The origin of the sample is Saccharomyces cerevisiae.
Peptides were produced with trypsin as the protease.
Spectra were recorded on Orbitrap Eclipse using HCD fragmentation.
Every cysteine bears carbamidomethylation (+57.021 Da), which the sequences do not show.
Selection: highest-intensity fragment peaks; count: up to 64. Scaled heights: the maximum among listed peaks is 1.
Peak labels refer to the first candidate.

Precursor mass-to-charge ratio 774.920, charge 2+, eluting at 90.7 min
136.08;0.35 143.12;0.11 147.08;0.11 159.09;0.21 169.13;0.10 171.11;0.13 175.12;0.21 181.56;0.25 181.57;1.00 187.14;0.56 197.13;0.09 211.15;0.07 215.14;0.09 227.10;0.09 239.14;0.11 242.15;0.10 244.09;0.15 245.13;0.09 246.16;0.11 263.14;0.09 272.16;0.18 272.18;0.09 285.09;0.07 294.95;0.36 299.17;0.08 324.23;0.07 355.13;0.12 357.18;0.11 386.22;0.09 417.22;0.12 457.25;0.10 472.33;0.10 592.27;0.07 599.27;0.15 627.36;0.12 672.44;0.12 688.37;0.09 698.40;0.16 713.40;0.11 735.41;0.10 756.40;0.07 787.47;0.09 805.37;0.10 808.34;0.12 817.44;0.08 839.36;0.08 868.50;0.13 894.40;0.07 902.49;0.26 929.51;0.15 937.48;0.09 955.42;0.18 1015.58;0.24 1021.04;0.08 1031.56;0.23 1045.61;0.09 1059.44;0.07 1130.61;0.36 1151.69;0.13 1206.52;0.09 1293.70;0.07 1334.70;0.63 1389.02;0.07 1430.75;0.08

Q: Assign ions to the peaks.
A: 175.12 [y1 +R]; 472.33 [y4 +ALL]; 672.44 [y6 +SI]; 787.47 [y7 +D]; 902.49 [y8 +D]; 1015.58 [y9 +L]; 1130.61 [y10 +D]; 1334.70 [y12 +GF]; 215.14 [b2 +TL]; 272.16 [b3 +G]; 1430.75 [y13-NH3]; 197.13 [b2-H2O]; 187.14 [a2]

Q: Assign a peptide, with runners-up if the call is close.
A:
  TLGFDLDDSIALLR (99%)

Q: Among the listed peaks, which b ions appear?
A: b2 and b3.